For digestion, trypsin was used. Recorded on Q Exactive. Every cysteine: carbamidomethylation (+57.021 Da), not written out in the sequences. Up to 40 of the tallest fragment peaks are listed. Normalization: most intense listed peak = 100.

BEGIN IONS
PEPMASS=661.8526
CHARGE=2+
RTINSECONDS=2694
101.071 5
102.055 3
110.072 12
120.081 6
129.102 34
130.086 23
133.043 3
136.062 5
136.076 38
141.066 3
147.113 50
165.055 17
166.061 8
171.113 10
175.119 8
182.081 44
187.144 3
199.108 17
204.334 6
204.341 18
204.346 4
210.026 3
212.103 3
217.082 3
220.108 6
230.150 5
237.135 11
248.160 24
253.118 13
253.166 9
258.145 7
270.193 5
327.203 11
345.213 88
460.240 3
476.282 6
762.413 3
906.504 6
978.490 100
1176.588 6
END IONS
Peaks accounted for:
* 978.490 = b(8)
* 345.213 = y(3)
* 147.113 = y(1)
* 136.076 = immonium Y
* 129.102 = y(1)-H2O
* 248.160 = y(2)
* 130.086 = y(1)-NH3
* 199.108 = internal PT
* 327.203 = y(3)-H2O
* 171.113 = internal PT-CO
* 253.166 = b(2)-NH3
* 1176.588 = b(10)
* 270.193 = b(2)
* 230.150 = y(2)-H2O
* 102.055 = immonium E
* 217.082 = internal ES
* 460.240 = y(4)
* 762.413 = b(6)
Candidates: {"IRYESLTDPTK": "firm"}
Calculated monoisotopic mass: 1321.6878 Da; Precursor error: +2.2 ppm; Explained intensity: 69%; Cleavages seen: 6 of 10; Neutral mass: 1321.691 Da